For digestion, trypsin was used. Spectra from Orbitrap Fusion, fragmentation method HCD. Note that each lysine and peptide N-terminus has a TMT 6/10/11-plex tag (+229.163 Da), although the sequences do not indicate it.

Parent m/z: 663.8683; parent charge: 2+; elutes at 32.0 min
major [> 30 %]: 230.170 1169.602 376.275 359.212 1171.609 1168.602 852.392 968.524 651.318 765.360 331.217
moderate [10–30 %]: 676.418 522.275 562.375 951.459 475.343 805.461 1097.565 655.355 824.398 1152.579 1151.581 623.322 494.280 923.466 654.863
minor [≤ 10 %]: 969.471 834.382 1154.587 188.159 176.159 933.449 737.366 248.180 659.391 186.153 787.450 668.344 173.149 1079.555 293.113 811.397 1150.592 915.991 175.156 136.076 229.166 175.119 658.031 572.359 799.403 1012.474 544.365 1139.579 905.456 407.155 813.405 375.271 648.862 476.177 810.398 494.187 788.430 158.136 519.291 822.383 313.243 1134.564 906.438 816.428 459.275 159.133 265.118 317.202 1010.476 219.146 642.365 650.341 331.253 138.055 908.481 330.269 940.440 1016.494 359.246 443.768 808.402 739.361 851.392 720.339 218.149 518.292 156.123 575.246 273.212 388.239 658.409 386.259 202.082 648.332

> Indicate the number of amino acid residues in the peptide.
7 amino acid residues.

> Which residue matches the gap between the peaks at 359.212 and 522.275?
The gap equals 163.063 and corresponds to tyrosine (Y), which has a residue mass of 163.063.

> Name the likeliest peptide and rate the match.
EYENSVK - 0.99

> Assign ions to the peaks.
[(136.076, "Y immonium"), (202.082, "int. NS"), (230.170, "tag ion"), (265.118, "int. YE-CO"), (293.113, "int. YE"), (331.217, "a1"), (359.212, "b1"), (359.246, "y1-NH3"), (376.275, "y1"), (407.155, "int. YEN"), (475.343, "y2"), (494.187, "int. YENS"), (494.280, "a2"), (522.275, "b2"), (544.365, "y3-H2O"), (562.375, "y3"), (623.322, "a3"), (651.318, "b3"), (654.863, "precursor-H2O²⁺"), (655.355, "precursor-NH3²⁺"), (658.409, "y4-H2O"), (659.391, "y4-NH3"), (676.418, "y4"), (737.366, "a4"), (765.360, "b4"), (787.450, "y5-H2O"), (788.430, "y5-NH3"), (805.461, "y5"), (824.398, "a5"), (834.382, "b5-H2O"), (852.392, "b5"), (923.466, "a6"), (933.449, "b6-H2O"), (951.459, "b6"), (968.524, "y6")]

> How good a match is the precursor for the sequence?
Theoretical m/z = 663.8689, thus error = -0.9 ppm.

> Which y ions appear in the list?
y1, y2, y3, y4, y5 and y6.